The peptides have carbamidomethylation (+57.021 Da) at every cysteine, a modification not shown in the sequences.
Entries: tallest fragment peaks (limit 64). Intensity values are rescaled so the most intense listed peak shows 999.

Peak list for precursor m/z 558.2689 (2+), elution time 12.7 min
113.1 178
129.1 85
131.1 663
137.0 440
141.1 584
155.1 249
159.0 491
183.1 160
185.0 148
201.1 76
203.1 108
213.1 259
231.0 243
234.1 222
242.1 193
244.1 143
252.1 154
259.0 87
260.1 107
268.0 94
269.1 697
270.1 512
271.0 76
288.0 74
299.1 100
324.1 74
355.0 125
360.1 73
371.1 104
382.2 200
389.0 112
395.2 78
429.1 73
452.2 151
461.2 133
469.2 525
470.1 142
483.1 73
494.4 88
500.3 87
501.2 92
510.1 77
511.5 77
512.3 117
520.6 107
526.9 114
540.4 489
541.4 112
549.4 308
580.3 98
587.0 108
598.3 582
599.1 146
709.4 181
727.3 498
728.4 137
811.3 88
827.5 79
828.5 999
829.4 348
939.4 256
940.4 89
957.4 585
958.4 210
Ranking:
- GTETEESINK[Label:13C(6)15N(2)]	very strong, 99%
Modified residues: a heavy SILAC label on K10
Elemental formula: C38[13C]6H74N10[15N]2O21
Theoretical neutral mass: 1114.5233 Da
Mass error: -0.1 ppm
Explained intensity: 64%
From protein: Guanylate kinase (GUK1, P15454)
Protein positions: 137-146
Protein's organism: Saccharomyces cerevisiae
Measured neutral mass: 1114.523 Da
Residues whose order the peaks leave open: G1-T2
Peak annotations: {"a2": 131.1, "y1-H2O": 137.0, "b2-H2O": 141.1, "y1": 155.1, "b2": 159.0, "y2-NH3": 252.1, "a3": 260.1, "y2": 269.1, "b3": 288.0, "b4-H2O": 371.1, "y3": 382.2, "b4": 389.0, "y4-NH3": 452.2, "y4": 469.2, "y4 iso1": 470.1, "prec-H2O^2": 549.4, "y5-H2O": 580.3, "y5": 598.3, "y5 iso1": 599.1, "y6": 727.3, "y6 iso1": 728.4, "y7-NH3": 811.3, "y7": 828.5, "y7 iso1": 829.4, "y8-H2O": 939.4, "y8": 957.4, "y8 iso1": 958.4}

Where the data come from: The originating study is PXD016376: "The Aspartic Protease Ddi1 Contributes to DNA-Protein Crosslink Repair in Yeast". The material is from Saccharomyces cerevisiae. Experimental condition: material: chromatin fraction. The protease used was trypsin. Peptides were fragmented with HCD and the spectra were recorded on Orbitrap Fusion. Fragment masses are of low resolution, good to about 0.5 m/z.